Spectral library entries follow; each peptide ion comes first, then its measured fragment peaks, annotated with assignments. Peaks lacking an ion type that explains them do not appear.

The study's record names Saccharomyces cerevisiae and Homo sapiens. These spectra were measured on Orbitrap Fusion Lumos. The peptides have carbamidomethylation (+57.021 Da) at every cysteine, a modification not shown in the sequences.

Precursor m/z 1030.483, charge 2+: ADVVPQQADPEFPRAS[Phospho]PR
[175.1194, 13] <y1>
[187.0720, 4] <b2>
[226.1192, 21] <internal PQ>
[258.1454, 6] <a3>
[272.1725, 59] <y2>
[286.1405, 35] <b3>
[354.1785, 15] <internal PQQ>
[357.2140, 6] <a4>
[385.2099, 5] <b4>
[412.2313, 4] <y4-H3PO4>
[425.2160, 7] <internal PQQA>
[519.7789, 32] <y9-H3PO4++>
[540.2437, 70] <internal PQQAD>
[665.3877, 6] <y6-H3PO4>
[763.3616, 10] <y6>
[789.3961, 45] <y14-H3PO4++>
[789.8977, 52] <y14-H3PO4++ isotope>
[812.4556, 5] <y7-H3PO4>
[838.3862, 14] <y14++>
[879.4139, 6] <y15-NH3++>
[888.4688, 6] <y16-H3PO4++>
[910.4317, 5] <y7>
[924.4424, 6] <b9>
[981.5013, 67] <p-H3PO4++>
[982.0026, 100] <p-H3PO4++ isotope>
[1038.5509, 70] <y9-H3PO4>
[1136.5277, 50] <y9>
[1224.6167, 5] <y11-H3PO4>
[1251.5541, 4] <y10>
[1322.5819, 3] <y11>
[1577.7865, 17] <y14-H3PO4>
[1675.7657, 12] <y14>
[1690.8186, 13] <b16-H3PO4>
[1691.8235, 20] <b16-H3PO4 isotope>
ID confidence: 99%

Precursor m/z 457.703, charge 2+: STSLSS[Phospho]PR
[112.0872, 3] <immonium R-NH3>
[161.0925, 56] <a2>
[171.0768, 27] <b2-H2O>
[173.1288, 17] <internal SL-CO>
[175.1194, 16] <y1>
[189.0874, 41] <b2>
[201.1239, 8] <internal SL>
[255.1458, 4] <y2-NH3>
[258.1089, 25] <b3-H2O>
[272.1724, 78] <y2>
[276.1203, 3] <b3>
[320.1471, 3] <y5++>
[341.1935, 5] <y3-H3PO4>
[354.6580, 12] <y6-H2O++>
[371.1935, 3] <b4-H2O>
[428.2261, 48] <y4-H3PO4>
[439.1708, 4] <y3>
[448.6981, 4] <p-H2O++>
[526.2033, 34] <y4>
[541.3109, 19] <y5-H3PO4>
[628.3421, 100] <y6-H3PO4>
[639.2869, 16] <y5>
[708.3089, 4] <y6-H2O>
[726.3186, 48] <y6>
ID confidence: 99%